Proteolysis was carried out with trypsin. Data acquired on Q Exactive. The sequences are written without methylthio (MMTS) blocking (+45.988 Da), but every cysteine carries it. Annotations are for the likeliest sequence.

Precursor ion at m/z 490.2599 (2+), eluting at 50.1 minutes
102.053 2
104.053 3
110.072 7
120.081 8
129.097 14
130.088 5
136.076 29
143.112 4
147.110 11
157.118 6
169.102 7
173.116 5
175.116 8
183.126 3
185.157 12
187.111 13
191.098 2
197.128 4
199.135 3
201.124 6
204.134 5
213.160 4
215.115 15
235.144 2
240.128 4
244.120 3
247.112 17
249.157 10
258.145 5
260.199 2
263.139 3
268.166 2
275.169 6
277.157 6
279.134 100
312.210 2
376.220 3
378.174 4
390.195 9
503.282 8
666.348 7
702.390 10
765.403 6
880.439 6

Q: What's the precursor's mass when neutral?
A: Neutral mass = 2 × (m/z − 1.00728) = 978.505 Da.

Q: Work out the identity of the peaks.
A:
102.053: immonium E
130.088: y_1-NH3+
136.076: immonium Y
147.110: y_1+
187.111: a_2+
258.145: y_2-H2O+
376.220: internal VYL
390.195: y_3+
503.282: y_4+
666.348: y_5+
765.403: y_6+
880.439: y_7+

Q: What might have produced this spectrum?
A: VDVYLNEK (prob. 0.99)

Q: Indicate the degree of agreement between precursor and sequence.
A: The error is +3.1 ppm relative to the theoretical m/z of 490.2584.

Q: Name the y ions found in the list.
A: y1, y3, y4, y5, y6 and y7.

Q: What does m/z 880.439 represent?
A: The identity of the m/z 880.439 peak is y_7+: the last 7 residues (DVYLNEK), charge 1+.